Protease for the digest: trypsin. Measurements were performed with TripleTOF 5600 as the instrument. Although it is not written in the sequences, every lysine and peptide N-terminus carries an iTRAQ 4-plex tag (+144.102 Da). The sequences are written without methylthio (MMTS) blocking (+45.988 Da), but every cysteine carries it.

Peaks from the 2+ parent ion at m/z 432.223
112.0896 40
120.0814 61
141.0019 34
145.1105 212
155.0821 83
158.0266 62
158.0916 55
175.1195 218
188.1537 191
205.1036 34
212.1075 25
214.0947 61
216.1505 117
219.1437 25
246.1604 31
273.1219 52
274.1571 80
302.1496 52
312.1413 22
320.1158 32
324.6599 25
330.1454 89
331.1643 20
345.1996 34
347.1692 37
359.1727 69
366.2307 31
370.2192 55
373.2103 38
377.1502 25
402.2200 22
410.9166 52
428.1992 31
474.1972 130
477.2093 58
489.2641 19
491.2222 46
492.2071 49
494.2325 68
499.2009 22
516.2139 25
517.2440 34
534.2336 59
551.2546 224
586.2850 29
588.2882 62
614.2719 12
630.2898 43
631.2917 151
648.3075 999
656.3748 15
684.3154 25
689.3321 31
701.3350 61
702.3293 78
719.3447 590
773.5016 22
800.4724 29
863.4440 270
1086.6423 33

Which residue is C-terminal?
It is arginine (R).

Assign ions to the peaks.
648.31  y6
863.44  precursor
551.25  y5
175.12  y1
145.11  intact tag
188.15  a1
631.29  y6-NH3
474.20  PGFGD internal
216.15  b1
330.15  y3-NH3
155.08  PG internal
359.17  PGFG internal
494.23  y4
120.08  immonium F
534.23  y5-NH3
477.21  y4-NH3
370.22  b3
158.09  y1-NH3
273.12  y2-NH3
302.15  PGF internal
630.29  y6-H2O
347.17  y3
689.33  b6
324.66  y6++

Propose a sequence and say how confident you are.
APGFGDR
Confidence: very high, 99%